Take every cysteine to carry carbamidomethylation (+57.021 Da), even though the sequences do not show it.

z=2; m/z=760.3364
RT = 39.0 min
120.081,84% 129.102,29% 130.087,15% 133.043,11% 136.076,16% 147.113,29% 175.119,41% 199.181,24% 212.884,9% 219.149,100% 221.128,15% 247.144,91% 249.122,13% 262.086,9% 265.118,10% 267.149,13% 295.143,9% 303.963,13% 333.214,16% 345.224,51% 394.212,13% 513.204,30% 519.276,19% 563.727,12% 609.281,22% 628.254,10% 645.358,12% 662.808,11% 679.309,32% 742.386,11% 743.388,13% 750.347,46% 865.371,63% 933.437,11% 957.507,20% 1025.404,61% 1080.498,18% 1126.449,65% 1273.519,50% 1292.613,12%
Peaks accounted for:
- 147.113: y1 +K
- 333.214: y3 +SV
- 519.276: y5 +GE
- 679.309: y6 +C
- 750.347: y7 +A
- 865.371: y8 +N(+0.98)
- 1025.404: y9 +C
- 513.204: y9^2
- 1126.449: y10 +T
- 563.727: y10^2
- 1273.519: y11 +F
- 247.144: b2 +VF
- 394.212: b3 +F
- 129.102: y1-18
- 130.087: y1-17
- 628.254: y11-18^2
- 219.149: a2
- 221.128: internal FT-28
- 249.122: internal FT
- 262.086: internal TC
- 267.149: internal FF-28
- 295.143: internal FF
- 120.081: imm(F)
- 133.043: imm(C(cam))
Likeliest peptide: VFFTCN(+0.98)ACGESVK [99%]
Molecular formula: C65H98N16O22S2 | Monoisotopic mass: 1518.6483 Da | Intensity explained: 74% | Protein's organism: Homo sapiens | Measured neutral mass: 1518.658 Da | Order taken from the database: V1-F2, G9-E10, S11-V12

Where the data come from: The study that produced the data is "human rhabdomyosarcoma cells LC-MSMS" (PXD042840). Source organism: Homo sapiens. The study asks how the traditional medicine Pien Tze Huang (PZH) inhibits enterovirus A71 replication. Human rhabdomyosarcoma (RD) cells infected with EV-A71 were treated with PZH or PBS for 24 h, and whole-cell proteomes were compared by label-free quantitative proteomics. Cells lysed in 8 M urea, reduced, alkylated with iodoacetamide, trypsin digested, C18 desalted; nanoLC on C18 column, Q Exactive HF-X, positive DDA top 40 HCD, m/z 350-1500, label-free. Experimental condition: run type: blank. The protease used was trypsin. Ion dissociation was performed by HCD.